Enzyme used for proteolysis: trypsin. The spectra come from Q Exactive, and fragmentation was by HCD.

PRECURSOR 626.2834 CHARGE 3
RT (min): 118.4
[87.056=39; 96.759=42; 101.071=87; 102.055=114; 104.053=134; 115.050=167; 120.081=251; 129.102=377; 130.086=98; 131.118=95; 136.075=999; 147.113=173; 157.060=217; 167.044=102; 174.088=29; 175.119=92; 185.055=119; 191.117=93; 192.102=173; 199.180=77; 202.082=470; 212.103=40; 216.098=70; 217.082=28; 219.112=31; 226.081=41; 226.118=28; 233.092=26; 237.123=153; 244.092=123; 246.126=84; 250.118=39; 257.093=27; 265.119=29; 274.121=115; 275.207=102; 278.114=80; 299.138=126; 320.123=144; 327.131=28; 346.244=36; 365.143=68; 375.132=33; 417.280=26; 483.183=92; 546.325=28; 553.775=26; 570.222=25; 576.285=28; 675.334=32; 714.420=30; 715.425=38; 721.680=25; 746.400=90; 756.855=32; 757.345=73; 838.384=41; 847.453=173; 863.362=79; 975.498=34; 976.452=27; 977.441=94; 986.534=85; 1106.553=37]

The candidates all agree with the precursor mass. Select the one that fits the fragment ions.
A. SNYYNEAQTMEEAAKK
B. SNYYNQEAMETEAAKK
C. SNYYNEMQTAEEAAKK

Choice C, SNYYNEMQTAEEAAKK.

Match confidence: 99%
Fragment ions:
| m/z | ion |
|---|---|
| 136.075 | imm Y |
| 202.082 | b2 |
| 129.102 | y1-H2O |
| 847.453 | y8 |
| 147.113 | y1 |
| 104.053 | imm M |
| 299.138 | int(YY-CO) |
| 244.092 | int(NE) |
| 185.055 | b2-NH3 |
| 102.055 | imm E |
| 275.207 | y2 |
| 130.086 | y1-NH3 |
| 746.400 | y7 |
| 101.071 | imm Q |
| 278.114 | int(NY) |
| 216.098 | int(NE-CO) |
| 365.143 | b3 |
| 226.081 | int(NE-H2O) |
| 838.384 | y14++ |
| 250.118 | int(NY-CO) |
| 87.056 | imm N |
| 1106.553 | y10 |
| 346.244 | y3 |
| 975.498 | y9 |
| 375.132 | int(NEM) |
| 756.855 | y13++ |
| 174.088 | a2 |
| 546.325 | y5 |
| 327.131 | int(YY) |
| 553.775 | y10++ |
| 417.280 | y4 |
| 570.222 | int(YYNE) |